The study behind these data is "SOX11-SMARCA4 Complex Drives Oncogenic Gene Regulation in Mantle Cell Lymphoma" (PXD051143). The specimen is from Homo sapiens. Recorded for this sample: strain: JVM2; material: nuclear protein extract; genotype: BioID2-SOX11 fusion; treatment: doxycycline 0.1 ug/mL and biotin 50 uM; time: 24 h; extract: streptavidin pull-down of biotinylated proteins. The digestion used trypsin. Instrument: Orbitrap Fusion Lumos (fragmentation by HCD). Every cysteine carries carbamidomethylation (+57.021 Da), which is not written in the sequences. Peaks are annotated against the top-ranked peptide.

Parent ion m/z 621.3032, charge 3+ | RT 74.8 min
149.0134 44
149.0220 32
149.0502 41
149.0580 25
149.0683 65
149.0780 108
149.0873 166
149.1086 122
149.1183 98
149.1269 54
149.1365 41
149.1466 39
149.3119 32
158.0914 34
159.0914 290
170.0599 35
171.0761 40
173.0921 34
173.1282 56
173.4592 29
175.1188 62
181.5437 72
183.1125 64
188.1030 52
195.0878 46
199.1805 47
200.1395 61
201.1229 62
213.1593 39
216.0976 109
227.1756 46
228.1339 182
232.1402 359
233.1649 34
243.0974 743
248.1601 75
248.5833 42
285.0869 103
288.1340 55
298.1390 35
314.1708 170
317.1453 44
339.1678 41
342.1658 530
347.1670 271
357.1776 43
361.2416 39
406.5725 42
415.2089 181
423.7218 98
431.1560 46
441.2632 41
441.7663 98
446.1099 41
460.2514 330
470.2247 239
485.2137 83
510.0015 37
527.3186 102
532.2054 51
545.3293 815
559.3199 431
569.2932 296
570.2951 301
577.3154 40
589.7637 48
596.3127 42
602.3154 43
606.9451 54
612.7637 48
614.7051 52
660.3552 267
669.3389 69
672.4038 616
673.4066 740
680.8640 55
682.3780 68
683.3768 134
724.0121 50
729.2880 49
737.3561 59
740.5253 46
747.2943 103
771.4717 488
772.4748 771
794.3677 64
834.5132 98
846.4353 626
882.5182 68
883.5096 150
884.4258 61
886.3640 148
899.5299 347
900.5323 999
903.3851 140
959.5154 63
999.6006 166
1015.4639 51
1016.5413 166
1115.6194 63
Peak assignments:
y2 +TK	248.16
y3 +L	361.24
y5 +PS	545.33
y6 +D	660.36
y7 +W	846.44
y7^2+	423.72
y8 +L	959.52
y9 +G	1016.54
y10 +V	1115.62
b2 +NT	216.10
b3 +T	317.15
b6 +WED	747.29
b8 +VG	903.39
y5-18	527.32
y7-17^2+	415.21
b4-18	485.21
b6-18	729.29
b8-17	886.36
a2	188.10
internal WED	431.16
internal TWED	532.21
imm. W	159.09
Proposed peptide: NTTWEDVGLWDPSLTK
ID confidence: almost certain
Close rivals: n/a
Modifications: none; Elemental formula: C84H124N20O28; Theoretical neutral mass: 1860.8894 Da; Intensity explained: 24%; Cleavages seen: 10 of 15; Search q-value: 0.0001; Neutral mass: 1860.888 Da